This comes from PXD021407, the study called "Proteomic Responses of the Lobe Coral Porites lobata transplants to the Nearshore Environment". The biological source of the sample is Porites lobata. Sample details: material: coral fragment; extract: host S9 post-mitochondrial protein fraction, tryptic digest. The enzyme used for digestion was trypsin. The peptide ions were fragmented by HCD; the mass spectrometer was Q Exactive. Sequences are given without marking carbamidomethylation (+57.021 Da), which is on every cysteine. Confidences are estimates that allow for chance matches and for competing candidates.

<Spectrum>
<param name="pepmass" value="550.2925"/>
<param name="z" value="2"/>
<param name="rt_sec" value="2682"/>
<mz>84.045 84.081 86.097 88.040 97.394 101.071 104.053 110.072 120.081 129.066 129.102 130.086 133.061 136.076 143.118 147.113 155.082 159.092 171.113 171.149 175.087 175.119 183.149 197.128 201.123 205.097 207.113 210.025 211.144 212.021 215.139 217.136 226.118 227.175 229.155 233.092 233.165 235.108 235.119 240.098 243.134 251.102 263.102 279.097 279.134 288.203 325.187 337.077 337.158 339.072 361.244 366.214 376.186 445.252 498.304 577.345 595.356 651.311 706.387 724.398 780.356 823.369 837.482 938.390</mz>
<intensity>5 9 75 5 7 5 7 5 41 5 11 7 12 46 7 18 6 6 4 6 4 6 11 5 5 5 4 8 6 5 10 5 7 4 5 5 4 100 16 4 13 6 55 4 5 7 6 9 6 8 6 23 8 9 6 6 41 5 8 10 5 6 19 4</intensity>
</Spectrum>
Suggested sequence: DFLEPHTIK, probability 0.99
Modified residues: none
Chemical formula: C51H78N12O15
Calculated mass: 1098.5710 Da
Mass error: -0.5 ppm
Explained intensity: 61%
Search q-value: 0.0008
Source protein: Histidine kinase/HSP90-like ATPase domain-containing protein (PLOB_00026159, A0ABN8NRC1)
Residues: 310-318
Species: Porites lobata
What each peak is: {"imm E-H2O": 84.045, "imm K-NH3": 84.081, "imm L/I": 86.097, "a1": 88.040, "imm H": 110.072, "imm F": 120.081, "y1-H2O": 129.102, "y1-NH3": 130.086, "y1": 147.113, "internal-TI-H2O": 197.128, "internal-TI": 215.139, "a2": 235.108, "internal-PH": 235.119, "internal-LE": 243.134, "b2": 263.102, "y3": 361.244, "b3": 376.186, "y4": 498.304, "y5-H2O": 577.345, "y5": 595.356, "y6-H2O": 706.387, "y6": 724.398, "y7": 837.482}